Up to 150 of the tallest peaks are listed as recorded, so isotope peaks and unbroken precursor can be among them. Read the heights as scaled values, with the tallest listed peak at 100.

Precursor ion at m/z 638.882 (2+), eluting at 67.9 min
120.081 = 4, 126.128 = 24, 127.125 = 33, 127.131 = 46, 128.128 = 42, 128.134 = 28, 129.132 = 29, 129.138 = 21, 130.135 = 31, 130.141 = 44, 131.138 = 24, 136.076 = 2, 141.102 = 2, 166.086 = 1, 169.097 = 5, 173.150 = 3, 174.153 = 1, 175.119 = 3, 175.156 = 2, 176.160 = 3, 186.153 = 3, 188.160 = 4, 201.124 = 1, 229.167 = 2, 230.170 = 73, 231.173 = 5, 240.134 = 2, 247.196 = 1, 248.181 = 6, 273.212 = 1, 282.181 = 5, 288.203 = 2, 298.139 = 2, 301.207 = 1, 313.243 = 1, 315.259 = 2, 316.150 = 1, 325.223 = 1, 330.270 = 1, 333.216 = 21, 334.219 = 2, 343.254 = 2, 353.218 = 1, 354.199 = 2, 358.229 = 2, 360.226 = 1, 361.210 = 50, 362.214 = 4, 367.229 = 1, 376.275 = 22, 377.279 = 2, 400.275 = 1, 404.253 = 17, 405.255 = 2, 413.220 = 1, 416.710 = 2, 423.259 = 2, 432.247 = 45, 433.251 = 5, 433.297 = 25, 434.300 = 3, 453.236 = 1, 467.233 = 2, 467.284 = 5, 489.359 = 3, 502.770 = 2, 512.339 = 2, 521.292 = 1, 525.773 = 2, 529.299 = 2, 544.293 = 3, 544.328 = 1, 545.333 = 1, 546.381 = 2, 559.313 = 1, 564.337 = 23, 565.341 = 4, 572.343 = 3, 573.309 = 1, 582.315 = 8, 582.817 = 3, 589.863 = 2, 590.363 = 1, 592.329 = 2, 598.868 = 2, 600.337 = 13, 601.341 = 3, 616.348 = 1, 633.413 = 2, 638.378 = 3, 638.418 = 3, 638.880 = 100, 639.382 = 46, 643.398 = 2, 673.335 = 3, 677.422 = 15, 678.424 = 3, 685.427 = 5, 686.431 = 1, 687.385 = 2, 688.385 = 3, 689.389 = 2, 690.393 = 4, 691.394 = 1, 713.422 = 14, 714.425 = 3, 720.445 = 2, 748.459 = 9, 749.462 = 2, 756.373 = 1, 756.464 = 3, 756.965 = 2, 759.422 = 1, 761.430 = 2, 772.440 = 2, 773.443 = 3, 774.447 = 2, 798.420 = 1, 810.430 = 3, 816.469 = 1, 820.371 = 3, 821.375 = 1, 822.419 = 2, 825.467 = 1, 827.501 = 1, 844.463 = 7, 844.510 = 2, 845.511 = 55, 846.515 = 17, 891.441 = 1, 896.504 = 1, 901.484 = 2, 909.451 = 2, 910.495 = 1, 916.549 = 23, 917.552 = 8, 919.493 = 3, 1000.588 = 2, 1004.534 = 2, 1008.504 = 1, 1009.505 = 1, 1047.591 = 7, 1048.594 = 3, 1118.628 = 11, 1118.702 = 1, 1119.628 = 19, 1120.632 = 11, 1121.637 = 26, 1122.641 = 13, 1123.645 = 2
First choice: (+229.16)-MAPALMGK(+229.16)
Confidence: confident, 99%
Elemental formula: C51[13C]8H103N11[15N]2O13S2
Share of listed intensity explained: 78%
Backbone bonds with an ion: 7 of 7
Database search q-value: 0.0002
Observed mass: 1275.749 Da
Residues whose order the peaks leave open: none
Matched peaks: 638.880 [p²⁺], 230.170 [whole tag], 845.511 [y6], 361.210 [b1], 639.382 [p²⁺ 13C], 127.131 [tag reporter], 432.247 [b2], 130.141 [tag reporter], 128.128 [tag reporter], 127.125 [tag reporter], 130.135 [tag reporter], 129.132 [tag reporter], 128.134 [tag reporter], 433.297 [y2], 126.128 [tag reporter], 131.138 [tag reporter], 564.337 [y3], 916.549 [y7], 376.275 [y1], 333.216 [a1], 129.138 [tag reporter], 846.515 [y6 13C], 404.253 [a2], 677.422 [y4], 713.422 [b5], 600.337 [b4], 748.459 [y5], 917.552 [y7 13C], 844.463 [b6], 685.427 [a5], 433.251 [b2 13C], 282.181 [internal-PAL], 231.173 [whole tag 13C], 169.097 [internal-AP], 362.214 [b1 13C], 565.341 [y3 13C], 572.343 [a4], 714.425 [b5 13C], 601.341 [b4 13C], 434.300 [y2 13C], 678.424 [y4 13C], 529.299 [b3], 377.279 [y1 13C], 240.134 [internal-APA], 901.484 [b7], 141.102 [internal-AP-CO], 749.462 [y5 13C], 334.219 [a1 13C], 405.255 [a2 13C], 423.259 [y6²⁺], 413.220 [internal-PALM], 686.431 [a5 13C], 353.218 [internal-APAL], 816.469 [a6]

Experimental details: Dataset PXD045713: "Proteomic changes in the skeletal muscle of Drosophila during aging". Biological source: Drosophila melanogaster. Thoraces (50 per sample) homogenised in 8 M urea, LysC/trypsin digestion, TMT 10-plex labelling, pooled, basic pH reverse-phase fractionation, acidic pH C18 nanoLC-MS/MS on Orbitrap Fusion, data-dependent HCD. The proteins were cleaved with trypsin. The instrument was Orbitrap Fusion, and the fragmentation method was HCD.